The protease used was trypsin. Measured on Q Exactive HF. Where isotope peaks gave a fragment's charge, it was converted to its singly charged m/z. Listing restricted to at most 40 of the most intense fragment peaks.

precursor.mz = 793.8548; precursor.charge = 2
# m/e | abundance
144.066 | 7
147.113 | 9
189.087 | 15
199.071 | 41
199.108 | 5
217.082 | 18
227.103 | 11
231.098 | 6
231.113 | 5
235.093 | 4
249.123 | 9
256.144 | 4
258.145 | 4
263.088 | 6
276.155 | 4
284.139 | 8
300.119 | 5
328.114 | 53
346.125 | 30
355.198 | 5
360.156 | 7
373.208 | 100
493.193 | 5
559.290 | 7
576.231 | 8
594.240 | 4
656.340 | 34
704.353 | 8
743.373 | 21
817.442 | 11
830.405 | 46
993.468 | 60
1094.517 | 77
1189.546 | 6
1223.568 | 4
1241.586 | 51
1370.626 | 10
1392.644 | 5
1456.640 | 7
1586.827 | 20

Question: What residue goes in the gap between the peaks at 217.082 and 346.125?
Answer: The separation is 129.043, consistent with glutamate (E) at residue mass 129.043.

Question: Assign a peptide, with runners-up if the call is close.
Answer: DTEFTYSSPWPEK (99%)

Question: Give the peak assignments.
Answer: 147.113 [y1]; 276.155 [y2]; 373.208 [y3]; 559.290 [y4]; 656.340 [y5]; 743.373 [y6]; 830.405 [y7]; 993.468 [y8]; 1094.517 [y9]; 1241.586 [y10]; 1370.626 [y11]; 217.082 [b2]; 346.125 [b3]; 493.193 [b4]; 594.240 [b5]; 258.145 [y2-H2O]; 355.198 [y3-H2O]; 1223.568 [y10-H2O]; 199.071 [b2-H2O]; 328.114 [b3-H2O]; 576.231 [b5-H2O]; 189.087 [a2]; 199.108 [internal PE-CO]; 227.103 [internal PE]; 231.098 [internal TE]; 231.113 [internal FT-H2O]; 249.123 [internal FT]; 256.144 [internal PW-CO]; 284.139 [internal PW]

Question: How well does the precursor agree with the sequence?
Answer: Theoretical m/z 793.8541; mass error +0.9 ppm.

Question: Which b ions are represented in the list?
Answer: b2, b3, b4 and b5.

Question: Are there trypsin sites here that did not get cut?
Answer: The peptide contains none.

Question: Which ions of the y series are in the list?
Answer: y1, y2, y3, y4, y5, y6, y7, y8, y9, y10 and y11.